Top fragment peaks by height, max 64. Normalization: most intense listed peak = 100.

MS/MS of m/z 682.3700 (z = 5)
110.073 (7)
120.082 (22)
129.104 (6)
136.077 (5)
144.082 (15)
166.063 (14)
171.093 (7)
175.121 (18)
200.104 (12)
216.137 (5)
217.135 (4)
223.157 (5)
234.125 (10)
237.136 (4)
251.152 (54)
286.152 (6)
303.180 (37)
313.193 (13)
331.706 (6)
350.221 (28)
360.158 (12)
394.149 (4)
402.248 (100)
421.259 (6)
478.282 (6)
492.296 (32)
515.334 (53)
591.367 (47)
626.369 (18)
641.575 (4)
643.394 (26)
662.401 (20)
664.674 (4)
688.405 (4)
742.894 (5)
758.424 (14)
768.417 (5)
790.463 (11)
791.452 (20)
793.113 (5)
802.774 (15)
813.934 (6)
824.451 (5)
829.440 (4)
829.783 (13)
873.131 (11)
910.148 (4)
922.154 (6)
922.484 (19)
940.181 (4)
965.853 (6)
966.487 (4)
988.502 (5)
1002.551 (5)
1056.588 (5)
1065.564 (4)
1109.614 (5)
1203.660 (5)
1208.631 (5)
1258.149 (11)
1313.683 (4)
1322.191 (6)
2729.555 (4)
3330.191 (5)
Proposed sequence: IHVAAVAQMDFISKN[Deamidated]FVYRTLPFDQLVQR
Confidence: leaning
Competing matches: IHVAAVAQ[Deamidated]MDFISKNFVYRTLPFDQLVQR (doubtful)
Taxon: Homo sapiens
Marked peaks for the leading candidate: y3 402.25 | b2 251.15 | y4 515.33 | b6 591.37 | y2 303.18 | b5 492.30 | b3 350.22 | y5 643.39 | imm. F 120.08 | b7 662.40 | b24 3+ 922.48 | y5-NH3 626.37 | y1 175.12 | b21 3+ 802.77 | y6 758.42 | y20 3+ 829.78 | int(AQ) 200.10 | int(PFD) 360.16 | b8 790.46 | imm. H 110.07 | b4 421.26 | y2-NH3 286.15 | b7 2+ 331.71 | b15 2+ 813.93 | b21 2+ 1203.66 | imm. Y 136.08 | y8 1002.55 | a2 223.16 | y12 2+ 768.42 | int(SK) 216.14 | int(MDF) 394.15 | int(HV) 237.14

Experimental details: Sample from Homo sapiens. Enzyme: trypsin. Fragmentation mode: HCD.